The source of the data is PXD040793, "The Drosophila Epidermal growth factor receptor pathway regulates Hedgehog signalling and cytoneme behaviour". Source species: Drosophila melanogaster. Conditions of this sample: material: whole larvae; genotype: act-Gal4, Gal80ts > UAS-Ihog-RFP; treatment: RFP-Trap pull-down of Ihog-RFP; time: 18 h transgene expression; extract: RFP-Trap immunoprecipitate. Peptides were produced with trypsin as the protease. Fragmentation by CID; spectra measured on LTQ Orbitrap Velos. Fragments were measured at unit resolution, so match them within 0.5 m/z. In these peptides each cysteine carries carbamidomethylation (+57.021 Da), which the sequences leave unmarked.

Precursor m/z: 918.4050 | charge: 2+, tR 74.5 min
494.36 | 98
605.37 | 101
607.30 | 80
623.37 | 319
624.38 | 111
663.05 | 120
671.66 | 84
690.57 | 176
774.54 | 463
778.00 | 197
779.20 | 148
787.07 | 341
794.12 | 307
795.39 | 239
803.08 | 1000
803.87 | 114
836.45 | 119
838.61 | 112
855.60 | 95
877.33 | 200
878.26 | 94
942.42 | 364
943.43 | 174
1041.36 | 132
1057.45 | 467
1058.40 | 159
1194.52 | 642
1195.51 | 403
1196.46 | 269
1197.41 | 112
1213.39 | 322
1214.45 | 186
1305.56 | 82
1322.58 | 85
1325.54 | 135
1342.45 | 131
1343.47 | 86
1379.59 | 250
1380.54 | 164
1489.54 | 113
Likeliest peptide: CAGPAGQHDFGDEFTVK [almost certain, 99%]
PTMs: only the fixed ones | Precursor mass error: +0.5 ppm | Explained intensity: 78% | Observed mass: 1834.795 Da | Order not fixed by the main ion series: P4-A5, G11-D12, T15-K17
Annotation:
y4	494.36
y5	623.37
y7	795.39
y8	942.42
y9	1057.45
y10	1194.52
y11	1322.58
y12	1379.59
y12^2	690.57
y14^2	774.54
y15^2	803.08
y16^2	838.61
b10	1041.36
b12	1213.39
b12^2	607.30
b13	1342.45
b14	1489.54
y5-18	605.37
y11-17	1305.56
b9-17	877.33
b13-17	1325.54
y5 iso1	624.38
b9-17 iso1	878.26
y8 iso1	943.43
y9 iso1	1058.40
y10 iso1	1195.51
b12 iso1	1214.45
b13 iso1	1343.47
y12 iso1	1380.54